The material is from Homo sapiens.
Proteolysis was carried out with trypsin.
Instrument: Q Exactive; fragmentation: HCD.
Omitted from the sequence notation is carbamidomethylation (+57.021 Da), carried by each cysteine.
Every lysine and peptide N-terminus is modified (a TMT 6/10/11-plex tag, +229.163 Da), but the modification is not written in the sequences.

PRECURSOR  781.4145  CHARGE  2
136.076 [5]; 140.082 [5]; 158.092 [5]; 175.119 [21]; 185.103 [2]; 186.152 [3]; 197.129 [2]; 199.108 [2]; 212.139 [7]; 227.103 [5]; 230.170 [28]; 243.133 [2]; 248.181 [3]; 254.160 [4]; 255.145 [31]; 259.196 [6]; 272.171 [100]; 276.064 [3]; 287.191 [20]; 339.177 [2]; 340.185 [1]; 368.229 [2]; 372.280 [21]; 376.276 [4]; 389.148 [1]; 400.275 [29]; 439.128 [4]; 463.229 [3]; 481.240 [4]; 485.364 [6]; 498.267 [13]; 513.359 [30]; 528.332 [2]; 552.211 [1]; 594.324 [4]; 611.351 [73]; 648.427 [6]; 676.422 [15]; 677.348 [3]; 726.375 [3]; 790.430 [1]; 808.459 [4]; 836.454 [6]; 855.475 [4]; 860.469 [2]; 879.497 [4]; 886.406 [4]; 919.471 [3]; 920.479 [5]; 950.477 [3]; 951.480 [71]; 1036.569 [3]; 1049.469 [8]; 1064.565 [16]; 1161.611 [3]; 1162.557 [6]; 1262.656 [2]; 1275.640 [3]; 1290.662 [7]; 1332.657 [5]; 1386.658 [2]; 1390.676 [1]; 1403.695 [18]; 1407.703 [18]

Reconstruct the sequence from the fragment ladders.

The precursor's neutral mass is 1560.814 Da, given m/z 781.4145 and charge 2+.

y series | from C-terminus | start H2O + H+ (19.018):
y1 175.119: +156.101 = R
y2 272.171: +97.052 = P
y4 498.267: +226.096 = a mass that would fit E + P
y5 611.351: +113.084 = L/I
y6 726.375: +115.024 = D
y7 886.406: +160.031 = C(+57.02)
y8 1049.469: +163.063 = Y
y9 1162.557: +113.088 = L/I
y10 1275.640: +113.083 = L/I
Difference between MH+ and the last y ion: 286.18 = G with the terminal +229.16

b series | from N-terminus | start H+ (1.007):
b1 287.191: +286.184 = G with the terminal +229.16
b2 400.275: +113.084 = L/I
b3 513.359: +113.084 = L/I
b4 676.422: +163.063 = Y
b5 836.454: +160.032 = C(+57.02)
b6 951.480: +115.026 = D
b7 1064.565: +113.085 = L/I
b8 1161.611: +97.046 = P
b9 1290.662: +129.051 = E
Whole peptide (MH+, less water) minus the last b ion: 253.15 = a mass that would fit P + R

matched_peptide = GLLYCDLPEPR; calculated_mass = 1560.817 Da. Note that the steps do not separate L from I.

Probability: 0.99
Identified fragments:
ion	m/z
y1	175.119
y2	272.171
y4	498.267
y5	611.351
y6	726.375
y7	886.406
y8	1049.469
y9	1162.557
y10	1275.640
b1	287.191
b2	400.275
b3	513.359
b4	676.422
b5	836.454
b6	951.480
b7	1064.565
b8	1161.611
b9	1290.662
y1-NH3	158.092
y2-H2O	254.160
y2-NH3	255.145
y4-NH3	481.240
y5-NH3	594.324
a1	259.196
a2	372.280
a3	485.364
a4	648.427
a5	808.459
a7	1036.569
a9	1262.656
int. PE-CO	199.108
int. PE	227.103
int. CD	276.064
int. LPE	340.185
int. CDL	389.148
int. YCD	439.128
int. LYCD	552.211
imm Y	136.076
cleaved tag	230.170